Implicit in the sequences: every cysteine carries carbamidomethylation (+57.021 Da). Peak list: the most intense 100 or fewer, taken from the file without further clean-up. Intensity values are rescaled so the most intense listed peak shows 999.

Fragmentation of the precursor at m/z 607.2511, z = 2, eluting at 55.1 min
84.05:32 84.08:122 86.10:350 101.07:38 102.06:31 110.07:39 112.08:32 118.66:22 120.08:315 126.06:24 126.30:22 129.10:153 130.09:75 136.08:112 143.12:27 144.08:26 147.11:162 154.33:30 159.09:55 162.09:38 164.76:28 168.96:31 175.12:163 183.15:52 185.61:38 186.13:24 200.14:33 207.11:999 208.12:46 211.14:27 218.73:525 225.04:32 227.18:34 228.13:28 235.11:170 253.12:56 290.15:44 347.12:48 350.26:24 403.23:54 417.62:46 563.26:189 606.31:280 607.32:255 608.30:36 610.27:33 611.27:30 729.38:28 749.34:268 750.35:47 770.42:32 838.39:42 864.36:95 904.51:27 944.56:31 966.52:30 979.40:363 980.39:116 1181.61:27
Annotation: 207.11 a2, 979.40 y7, 86.10 imm(L/I), 120.08 imm(F), 749.34 y5, 563.26 y4, 235.11 b2, 175.12 y1, 864.36 y6, 159.09 imm(W), 403.23 y3, 208.12 a2 M+1, 290.15 y2
Candidates, best first:
  SFDDWCLDR (secure, 99%)
Theoretical neutral mass: 1212.4870 Da
Mass error: +0.6 ppm
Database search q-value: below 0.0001
Source protein: Distal membrane arm assembly component 2 (Dmac2, Q9VPC1)
Location: 205-213
Organism: Drosophila melanogaster
Order not fixed by the main ion series: S1-F2

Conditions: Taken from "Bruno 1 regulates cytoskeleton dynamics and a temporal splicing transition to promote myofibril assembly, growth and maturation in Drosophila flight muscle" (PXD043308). Material from Drosophila melanogaster was analysed. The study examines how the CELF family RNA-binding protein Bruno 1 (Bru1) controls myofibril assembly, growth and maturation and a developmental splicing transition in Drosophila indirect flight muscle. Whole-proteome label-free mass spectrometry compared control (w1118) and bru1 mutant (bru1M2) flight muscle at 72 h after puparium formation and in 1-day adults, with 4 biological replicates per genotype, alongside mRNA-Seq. The sample: material: flight muscle. Digested with trypsin. Spectra from Q Exactive HF, fragmentation method HCD.